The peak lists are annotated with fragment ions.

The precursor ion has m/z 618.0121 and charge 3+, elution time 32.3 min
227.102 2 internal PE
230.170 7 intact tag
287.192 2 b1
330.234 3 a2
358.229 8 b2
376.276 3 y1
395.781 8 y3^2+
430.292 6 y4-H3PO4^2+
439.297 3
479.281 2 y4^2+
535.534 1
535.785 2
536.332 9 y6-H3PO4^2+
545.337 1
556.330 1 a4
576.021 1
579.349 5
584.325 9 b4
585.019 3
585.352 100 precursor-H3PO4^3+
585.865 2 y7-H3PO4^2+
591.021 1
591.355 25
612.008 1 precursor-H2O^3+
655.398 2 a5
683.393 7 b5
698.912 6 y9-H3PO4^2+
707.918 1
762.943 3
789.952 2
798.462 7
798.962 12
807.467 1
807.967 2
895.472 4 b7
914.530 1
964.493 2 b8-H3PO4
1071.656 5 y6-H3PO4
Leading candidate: (+229.16)-GAPEVPDS(+79.97)GK(+229.16)K(+229.16) (confident, 99%)
Error: +1.8 ppm
Matched intensity: 73%
Backbone bonds with an ion: 7 of 10
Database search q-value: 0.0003
Taxon: Mus musculus
Observed mass: 1851.014 Da
Order not fixed by the main ion series: P3-E4, P6-D7, G9-K10

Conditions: The sample was prepared from Mus musculus. Recorded for this sample: strain: C57BL/6J; material: quadriceps muscle; extract: TiO2 phosphopeptide enrichment (acetyl-lysine flow-through); sex: male; mixed groups: young, aged, aged + Corylin, pooled reference. Digestion protease: trypsin. Instrument of acquisition: Orbitrap Fusion Lumos.